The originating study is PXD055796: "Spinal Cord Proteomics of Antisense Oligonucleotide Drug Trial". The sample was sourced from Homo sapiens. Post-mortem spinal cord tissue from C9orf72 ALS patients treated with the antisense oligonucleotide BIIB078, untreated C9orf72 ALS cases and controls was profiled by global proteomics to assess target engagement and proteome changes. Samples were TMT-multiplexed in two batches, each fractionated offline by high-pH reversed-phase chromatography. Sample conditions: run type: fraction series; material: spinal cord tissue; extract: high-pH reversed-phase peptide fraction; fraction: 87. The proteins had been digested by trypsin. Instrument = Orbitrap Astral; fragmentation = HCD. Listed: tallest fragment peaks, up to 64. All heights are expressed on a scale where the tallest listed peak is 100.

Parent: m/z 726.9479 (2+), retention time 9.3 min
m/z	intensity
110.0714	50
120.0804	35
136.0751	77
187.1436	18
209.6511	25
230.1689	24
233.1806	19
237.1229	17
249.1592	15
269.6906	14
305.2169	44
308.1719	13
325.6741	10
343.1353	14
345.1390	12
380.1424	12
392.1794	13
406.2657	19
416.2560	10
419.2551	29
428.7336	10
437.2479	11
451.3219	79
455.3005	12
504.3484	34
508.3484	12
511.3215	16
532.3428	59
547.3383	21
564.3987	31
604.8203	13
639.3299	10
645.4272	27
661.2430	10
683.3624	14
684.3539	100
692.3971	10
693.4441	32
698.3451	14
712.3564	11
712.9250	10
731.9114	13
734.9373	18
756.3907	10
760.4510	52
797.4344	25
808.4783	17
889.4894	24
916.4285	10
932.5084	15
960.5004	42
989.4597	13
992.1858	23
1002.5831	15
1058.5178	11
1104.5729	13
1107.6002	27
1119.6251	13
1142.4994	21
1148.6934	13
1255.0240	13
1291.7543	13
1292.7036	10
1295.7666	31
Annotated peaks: 305.2169 = tag ion; 419.2551 = b1; 451.3219 = y1; 504.3484 = a2; 532.3428 = b2; 564.3987 = y2; 645.4272 = b3; 693.4441 = y3; 760.4510 = b4; 808.4783 = y4; 889.4894 = b5; 1002.5831 = b6
Best candidate: [+304.2071]-NILDELK[+304.2071]
P(correct): 50%
Could also be: [+304.2071]-NILDEIK[+304.2071] [50%]
Neutral mass: 1451.881 Da